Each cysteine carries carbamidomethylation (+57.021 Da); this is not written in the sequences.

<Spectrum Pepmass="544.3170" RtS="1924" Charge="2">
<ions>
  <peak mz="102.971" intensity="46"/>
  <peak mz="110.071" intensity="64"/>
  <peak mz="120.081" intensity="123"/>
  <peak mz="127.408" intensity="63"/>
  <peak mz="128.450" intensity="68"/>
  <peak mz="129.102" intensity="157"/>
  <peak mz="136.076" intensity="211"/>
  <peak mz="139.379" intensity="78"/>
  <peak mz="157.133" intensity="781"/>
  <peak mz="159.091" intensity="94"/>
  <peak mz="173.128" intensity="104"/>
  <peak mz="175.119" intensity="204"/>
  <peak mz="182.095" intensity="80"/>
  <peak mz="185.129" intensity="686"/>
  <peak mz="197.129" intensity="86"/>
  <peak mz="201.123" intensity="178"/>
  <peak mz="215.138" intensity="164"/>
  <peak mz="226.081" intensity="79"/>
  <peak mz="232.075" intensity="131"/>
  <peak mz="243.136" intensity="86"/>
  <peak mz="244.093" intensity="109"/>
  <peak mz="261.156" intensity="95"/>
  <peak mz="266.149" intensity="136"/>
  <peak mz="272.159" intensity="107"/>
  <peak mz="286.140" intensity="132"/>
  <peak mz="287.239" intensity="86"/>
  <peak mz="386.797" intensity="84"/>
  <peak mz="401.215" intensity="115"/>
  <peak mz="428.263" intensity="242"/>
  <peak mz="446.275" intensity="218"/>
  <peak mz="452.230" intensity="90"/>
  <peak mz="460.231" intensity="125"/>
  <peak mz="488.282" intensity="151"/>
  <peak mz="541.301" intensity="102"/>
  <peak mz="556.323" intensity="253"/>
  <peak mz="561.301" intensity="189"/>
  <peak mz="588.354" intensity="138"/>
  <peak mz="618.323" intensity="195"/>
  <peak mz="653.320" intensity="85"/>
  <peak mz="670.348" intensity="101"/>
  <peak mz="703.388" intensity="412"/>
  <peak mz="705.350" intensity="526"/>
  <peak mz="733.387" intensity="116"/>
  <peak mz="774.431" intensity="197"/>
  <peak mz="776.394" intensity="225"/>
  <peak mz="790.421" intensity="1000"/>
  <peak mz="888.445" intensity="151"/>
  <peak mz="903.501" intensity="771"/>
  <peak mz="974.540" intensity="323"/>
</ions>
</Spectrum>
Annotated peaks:
215.138 y2 +PV
428.263 y4 +GR
556.323 y5 +Q
703.388 y6 +F
790.421 y7 +S
903.501 y8 +L
974.540 y9 +A
185.129 b2 +IA
197.129 y2-H2O
157.133 a2
173.128 LS-CO internal
201.123 LS internal
272.159 ALS internal
120.081 immonium F
Proposed peptide: IALSFQGRPV
Conf.: secure
Chemical formula: C50H82N14O13; Precursor error: +0.8 ppm; Explained intensity: 53%; Bonds covered: 7 of 9; Protein: Alpha-ketoglutarate-dependent dioxygenase alkB homolog 4 (ALKBH4, Q9NXW9); Position in protein: 293-302; Measured neutral mass: 1086.619 Da; Order not shown by the fragments: G7-R8, P9-V10

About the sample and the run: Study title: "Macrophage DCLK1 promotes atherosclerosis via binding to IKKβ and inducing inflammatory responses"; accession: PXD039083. The sample analysed here came from Homo sapiens. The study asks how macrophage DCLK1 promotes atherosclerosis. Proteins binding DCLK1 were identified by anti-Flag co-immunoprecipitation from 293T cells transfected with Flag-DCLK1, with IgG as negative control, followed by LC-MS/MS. Sample conditions: strain: HEK293T; material: cell lysate immunoprecipitate; genotype: Flag-DCLK1 overexpression; extract: co-immunoprecipitation. Enzyme: trypsin. The instrument in this experiment was Q Exactive Plus; ions were fragmented by HCD.